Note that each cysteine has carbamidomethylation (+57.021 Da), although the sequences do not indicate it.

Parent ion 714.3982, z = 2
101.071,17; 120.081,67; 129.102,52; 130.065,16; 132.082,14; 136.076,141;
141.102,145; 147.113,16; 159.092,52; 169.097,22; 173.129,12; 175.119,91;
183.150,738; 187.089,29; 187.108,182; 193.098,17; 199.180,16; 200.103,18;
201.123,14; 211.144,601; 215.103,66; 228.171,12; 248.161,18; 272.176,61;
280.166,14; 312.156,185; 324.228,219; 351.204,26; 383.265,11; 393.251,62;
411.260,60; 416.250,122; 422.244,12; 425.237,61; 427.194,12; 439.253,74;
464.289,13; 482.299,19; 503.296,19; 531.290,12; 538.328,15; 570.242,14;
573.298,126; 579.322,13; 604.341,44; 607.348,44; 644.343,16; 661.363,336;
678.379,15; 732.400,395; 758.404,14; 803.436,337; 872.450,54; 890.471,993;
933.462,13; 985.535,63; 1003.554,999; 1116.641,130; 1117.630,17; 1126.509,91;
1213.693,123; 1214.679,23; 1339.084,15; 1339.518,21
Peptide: DVPILSAAGTNTIR
Probability correct: 99%
Chemical formula: C61H106N18O21
Mass error: +2.7 ppm
Cleavages seen: 10 of 13
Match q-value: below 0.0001
Precursor neutral mass: 1426.782 Da
Peak identities:
101.071,17 ?; 120.081,67 ?; 129.102,52 ?; 130.065,16 ?; 132.082,14 ?; 136.076,141 ?;
141.102,145 ?; 147.113,16 ?; 159.092,52 ?; 169.097,22 ?; 173.129,12 internal LS-28; 175.119,91 y1;
183.150,738 internal PI-28; 187.089,29 ?; 187.108,182 a2; 193.098,17 ?; 199.180,16 ?; 200.103,18 internal AAG;
201.123,14 internal LS; 211.144,601 internal PI; 215.103,66 b2; 228.171,12 ?; 248.161,18 ?; 272.176,61 ?;
280.166,14 ?; 312.156,185 b3; 324.228,219 internal PIL; 351.204,26 ?; 383.265,11 ?; 393.251,62 ?;
411.260,60 internal PILS; 416.250,122 ?; 422.244,12 ?; 425.237,61 b4; 427.194,12 ?; 439.253,74 ?;
464.289,13 ?; 482.299,19 internal PILSA; 503.296,19 y4; 531.290,12 ?; 538.328,15 b5; 570.242,14 ?;
573.298,126 ?; 579.322,13 ?; 604.341,44 y5; 607.348,44 y12^2+; 644.343,16 y6-17; 661.363,336 y6;
678.379,15 b7-18; 732.400,395 y7; 758.404,14 ?; 803.436,337 y8; 872.450,54 ?; 890.471,993 y9;
933.462,13 ?; 985.535,63 y10-18; 1003.554,999 y10; 1116.641,130 y11; 1117.630,17 ?; 1126.509,91 ?;
1213.693,123 y12; 1214.679,23 ?; 1339.084,15 ?; 1339.518,21 ?

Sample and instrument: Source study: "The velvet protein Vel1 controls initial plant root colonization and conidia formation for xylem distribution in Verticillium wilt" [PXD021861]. Sample: Verticillium dahliae JR2. Sample details: strain: JR2; material: mycelium; medium: potato dextrose medium; time: 72 h growth; extract: GFP-Trap affinity pull-down. Protease: trypsin. Instrument of acquisition: Q Exactive HF. Charge deconvolution was applied to those fragments whose charge was readable.